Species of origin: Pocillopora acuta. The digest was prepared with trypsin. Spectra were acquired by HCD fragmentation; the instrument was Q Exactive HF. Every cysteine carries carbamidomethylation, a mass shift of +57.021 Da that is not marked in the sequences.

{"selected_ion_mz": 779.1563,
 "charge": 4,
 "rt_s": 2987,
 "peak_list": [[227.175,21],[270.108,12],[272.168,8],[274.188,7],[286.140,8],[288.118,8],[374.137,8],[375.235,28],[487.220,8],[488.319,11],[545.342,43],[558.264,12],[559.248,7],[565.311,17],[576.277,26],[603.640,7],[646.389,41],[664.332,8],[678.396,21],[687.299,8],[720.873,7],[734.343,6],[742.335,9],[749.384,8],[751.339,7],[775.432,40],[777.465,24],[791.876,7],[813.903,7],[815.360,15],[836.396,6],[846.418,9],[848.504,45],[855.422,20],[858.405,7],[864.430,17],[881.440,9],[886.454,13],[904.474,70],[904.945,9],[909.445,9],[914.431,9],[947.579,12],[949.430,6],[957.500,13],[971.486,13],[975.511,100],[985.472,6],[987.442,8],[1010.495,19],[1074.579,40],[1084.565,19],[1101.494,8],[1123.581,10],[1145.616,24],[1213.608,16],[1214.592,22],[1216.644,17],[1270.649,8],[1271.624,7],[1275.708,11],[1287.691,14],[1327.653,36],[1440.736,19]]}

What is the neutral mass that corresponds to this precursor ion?
3112.596 Da, calculated as (m/z − 1.00728) × 4.

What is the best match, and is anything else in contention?
ILTVEDHYIEGGIGETVAAAVAEETGITVR
Conf.: 0.99
Other candidates: n/a

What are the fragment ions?
y9 975.51; y8 904.47; y5 545.34; y6 646.39; y7 775.43; y10 1074.58; b12 1327.65; y3 375.24; y11 1145.62; b2 227.18; b16-H2O²⁺ 855.42; b9 1084.57; b13 1440.74; b16²⁺ 864.43; y12 1216.64; b10 1213.61; y13 1287.69; b8 971.49; y9-H2O 957.50; internal-GET-H2O 270.11; y4 488.32; b14²⁺ 749.38; b12²⁺ 664.33; internal-GET 288.12; b13²⁺ 720.87; y2 274.19; b15²⁺ 813.90
Probable co-eluting peptide: QGQYVPM(+15.99)EIAEQVAVIYAGVR, 3+, precursor 779.74. Ions: y5 565.31; b5 576.28; y6 678.40; y7 777.47; y8 848.50; y12 1275.71